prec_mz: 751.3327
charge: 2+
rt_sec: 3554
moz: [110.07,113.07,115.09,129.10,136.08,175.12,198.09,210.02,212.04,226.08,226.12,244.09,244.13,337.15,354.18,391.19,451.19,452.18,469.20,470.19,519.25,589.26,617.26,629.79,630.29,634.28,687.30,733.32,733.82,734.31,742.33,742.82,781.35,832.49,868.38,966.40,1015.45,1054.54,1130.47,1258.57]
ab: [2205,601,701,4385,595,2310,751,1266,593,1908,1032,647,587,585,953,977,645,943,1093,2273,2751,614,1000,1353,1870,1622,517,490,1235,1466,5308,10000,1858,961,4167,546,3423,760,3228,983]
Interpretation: QDKDFSFDQSER (99%)
Modified residues: none | Calculated monoisotopic mass: 1500.6481 Da | Explained intensity: 71% | Bonds covered: 10 of 11 | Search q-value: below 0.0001 | Source protein: Repetin (RPTN, Q6XPR3)
Assignments: 175.12 [y1], 226.08 [b2-H2O], 244.09 [b2], 244.13 [int(DK)], 354.18 [b3-H2O], 391.19 [y3], 469.20 [b4-H2O], 470.19 [b4-NH3], 519.25 [y4], 617.26 [b5-NH3], 629.79 [y10^2], 630.29 [y10^2+i], 634.28 [b5], 687.30 [y11^2], 742.33 [precursor-H2O^2], 742.82 [precursor-NH3^2], 781.35 [y6], 868.38 [b7], 1015.45 [y8], 1130.47 [y9], 1258.57 [y10]

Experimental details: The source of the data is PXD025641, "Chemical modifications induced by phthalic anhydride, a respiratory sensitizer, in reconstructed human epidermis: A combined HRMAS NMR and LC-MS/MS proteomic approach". The sample was obtained from Homo sapiens. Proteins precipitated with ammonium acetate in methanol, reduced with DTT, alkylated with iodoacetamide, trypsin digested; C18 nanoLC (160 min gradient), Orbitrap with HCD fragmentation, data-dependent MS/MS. Recorded for this sample: material: reconstructed human epidermis. Protease for the digest: trypsin. Mass spectrometer used: Q Exactive HF.